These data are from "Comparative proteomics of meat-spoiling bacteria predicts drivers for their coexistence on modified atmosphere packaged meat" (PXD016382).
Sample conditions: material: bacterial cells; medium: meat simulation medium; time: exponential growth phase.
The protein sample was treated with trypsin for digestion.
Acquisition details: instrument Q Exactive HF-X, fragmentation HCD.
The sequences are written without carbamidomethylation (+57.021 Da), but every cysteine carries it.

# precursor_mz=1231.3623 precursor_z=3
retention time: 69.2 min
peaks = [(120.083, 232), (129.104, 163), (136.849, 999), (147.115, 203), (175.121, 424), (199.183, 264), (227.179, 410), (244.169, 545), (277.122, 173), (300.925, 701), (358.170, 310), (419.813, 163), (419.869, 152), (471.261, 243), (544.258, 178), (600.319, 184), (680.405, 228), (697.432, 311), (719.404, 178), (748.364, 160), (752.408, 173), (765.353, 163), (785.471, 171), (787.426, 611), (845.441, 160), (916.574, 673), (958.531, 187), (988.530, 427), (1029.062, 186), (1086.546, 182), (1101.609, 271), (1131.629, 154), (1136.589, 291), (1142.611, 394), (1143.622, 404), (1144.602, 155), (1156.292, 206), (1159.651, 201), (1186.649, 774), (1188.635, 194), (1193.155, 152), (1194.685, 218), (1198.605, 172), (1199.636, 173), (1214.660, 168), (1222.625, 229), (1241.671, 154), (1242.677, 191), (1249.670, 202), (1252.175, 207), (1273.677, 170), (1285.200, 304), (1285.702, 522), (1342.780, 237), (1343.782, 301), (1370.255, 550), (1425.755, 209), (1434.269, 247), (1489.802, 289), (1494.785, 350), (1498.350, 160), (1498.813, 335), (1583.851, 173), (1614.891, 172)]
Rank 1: LLLGSNVQQGLALITDTNIYQHLPGLAEAATSLEK, probability 90%
PTMs: none; Elemental formula: C164H271N43O53; Protein's organism: Brochothrix thermosphacta; Precursor neutral mass: 3691.065 Da; Residues the ladder does not order: L3-V7, G10-L11, T15-L23, P24-E28, A29-E34
Fragment assignments: 129.10 (y1-H2O+) | 147.12 (y1+) | 199.18 (a2+) | 227.18 (b2+) | 680.41 (b7-NH3+) | 697.43 (b7+) | 719.40 (y7+) | 1136.59 (y21++) | 1186.65 (y12+) | 1188.64 (b22-NH3++) | 1193.16 (y22++) | 1194.69 (b12+) | 1249.67 (y23++) | 1285.20 (y24++) | 1285.70 (y24++ isotope) | 1370.26 (y26++) | 1425.76 (y27-NH3++) | 1434.27 (y27++) | 1489.80 (y28-NH3++)